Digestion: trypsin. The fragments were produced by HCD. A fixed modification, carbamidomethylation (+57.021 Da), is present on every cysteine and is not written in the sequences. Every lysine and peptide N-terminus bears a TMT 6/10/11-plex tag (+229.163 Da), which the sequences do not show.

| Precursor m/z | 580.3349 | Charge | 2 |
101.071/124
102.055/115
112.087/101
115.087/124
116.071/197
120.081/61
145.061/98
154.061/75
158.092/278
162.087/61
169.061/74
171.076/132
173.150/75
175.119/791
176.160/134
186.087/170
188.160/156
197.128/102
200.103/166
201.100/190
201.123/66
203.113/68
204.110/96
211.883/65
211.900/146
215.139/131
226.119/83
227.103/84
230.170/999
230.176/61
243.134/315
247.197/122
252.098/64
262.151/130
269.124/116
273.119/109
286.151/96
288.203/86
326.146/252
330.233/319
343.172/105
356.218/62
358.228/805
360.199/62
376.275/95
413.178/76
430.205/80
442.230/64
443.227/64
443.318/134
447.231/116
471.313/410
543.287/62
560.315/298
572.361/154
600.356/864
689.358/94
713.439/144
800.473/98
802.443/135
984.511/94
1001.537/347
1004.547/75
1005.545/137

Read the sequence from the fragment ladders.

Precursor: m/z 580.3349; charge: 2+; neutral mass: 1158.655 Da.

y fragments, read from the C-terminus, starting with one water and one proton (19.018):
y1 175.119: +156.101 = R
y3 360.199: +185.080 = a gap consistent with A + N, or G + Q
y4 447.231: +87.032 = S
y5 560.315: +113.084 = L/I
y6 689.358: +129.043 = E
y7 802.443: +113.085 = L/I
Taking the last y ion from MH+ leaves 357.22 = Q with the terminal +229.16

Beginning at a proton (1.007), read the b ions from the N-terminus:
b1 358.228: +357.221 = Q with the terminal +229.16
b2 471.313: +113.085 = L/I
b3 600.356: +129.043 = E
b4 713.439: +113.083 = L/I
b5 800.473: +87.034 = S
Delta (MH+ - H2O - last b): 341.18 = unidentified residues

From these steps alone: QLELS(185.080 Da)R. Each L may be isoleucine.

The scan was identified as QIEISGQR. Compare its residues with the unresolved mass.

The gap of 185.080 is GQ, calculated 185.080.
The whole peptide comes to 1158.656 Da, against 1158.655 measured.

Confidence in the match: 0.99
Ion assignments: 101.071 imm(Q); 102.055 imm(E); 112.087 imm(R-NH3); 145.061 internal SG; 158.092 y1-NH3; 175.119 y1; 186.087 internal GQ; 201.123 internal IS; 215.139 internal IE-CO; 230.170 tag ion; 243.134 internal IE; 273.119 internal SGQ; 286.151 y2-NH3; 330.233 a1; 343.172 y3-NH3; 356.218 internal IEI; 358.228 b1; 360.199 y3; 430.205 y4-NH3; 443.318 a2; 447.231 y4; 471.313 b2; 543.287 y5-NH3; 560.315 y5; 572.361 a3; 600.356 b3; 689.358 y6; 713.439 b4; 800.473 b5; 802.443 y7